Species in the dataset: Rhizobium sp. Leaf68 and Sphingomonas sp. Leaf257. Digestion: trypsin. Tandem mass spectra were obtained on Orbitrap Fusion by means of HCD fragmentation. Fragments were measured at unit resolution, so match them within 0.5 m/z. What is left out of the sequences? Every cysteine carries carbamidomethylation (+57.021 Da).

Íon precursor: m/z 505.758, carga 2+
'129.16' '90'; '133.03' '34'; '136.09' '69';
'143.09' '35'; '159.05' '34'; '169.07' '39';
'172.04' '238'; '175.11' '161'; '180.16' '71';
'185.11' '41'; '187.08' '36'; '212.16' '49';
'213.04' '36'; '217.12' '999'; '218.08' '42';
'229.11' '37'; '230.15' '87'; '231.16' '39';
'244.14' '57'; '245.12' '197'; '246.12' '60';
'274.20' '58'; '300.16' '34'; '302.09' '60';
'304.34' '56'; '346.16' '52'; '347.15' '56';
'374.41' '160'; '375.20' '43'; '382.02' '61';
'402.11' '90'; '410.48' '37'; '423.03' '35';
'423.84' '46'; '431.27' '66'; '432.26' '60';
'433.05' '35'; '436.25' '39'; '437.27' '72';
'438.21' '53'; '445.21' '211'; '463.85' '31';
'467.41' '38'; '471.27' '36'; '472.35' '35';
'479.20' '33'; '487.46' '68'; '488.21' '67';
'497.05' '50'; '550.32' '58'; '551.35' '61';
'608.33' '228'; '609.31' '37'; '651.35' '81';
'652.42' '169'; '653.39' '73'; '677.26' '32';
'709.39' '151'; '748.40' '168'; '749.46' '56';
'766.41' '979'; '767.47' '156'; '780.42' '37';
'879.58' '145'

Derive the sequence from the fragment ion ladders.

Precursor neutral mass is 1009.501 Da (m/z 505.758, charge state 2+).

Reading from the C-terminal end, the y series starts at water plus a proton (19.018):
y1 175.11: +156.09 = R
y2 246.12: +71.01 = A
y4 445.21: +199.09 = possibly A + K/Q
y5 608.33: +163.12 = Y
y6 709.39: +101.06 = T
y7 766.41: +57.02 = G
y8 879.58: +113.17 = L/I
MH+ minus the last y ion: 130.93 = M

The b ions, taken from the N-terminus, build up from a proton (1.007):
b2 245.12: +244.11 = possibly D + E, or F + P, or L/I + M, or M(+15.99) + P
b3 302.09: +56.97 = G

Combined: MLGTY(199.09 Da)AR. These steps give only the mass of each gap. Leu and Ile weigh the same, so both are written L.

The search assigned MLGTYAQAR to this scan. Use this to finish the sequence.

- AQ: calculated 199.096, observed 199.09
Peptide mass: 1009.502 Da (calculated).

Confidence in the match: almost certain, 99%
Ions assigned: 136.09 (imm. Y) | 175.11 (y1) | 217.12 (a2) | 229.11 (y2-NH3) | 245.12 (b2) | 246.12 (y2) | 274.20 (a3) | 302.09 (b3) | 445.21 (y4) | 608.33 (y5) | 709.39 (y6) | 748.40 (y7-H2O or b7-NH3) | 766.41 (y7) | 767.47 (y7+i) | 879.58 (y8)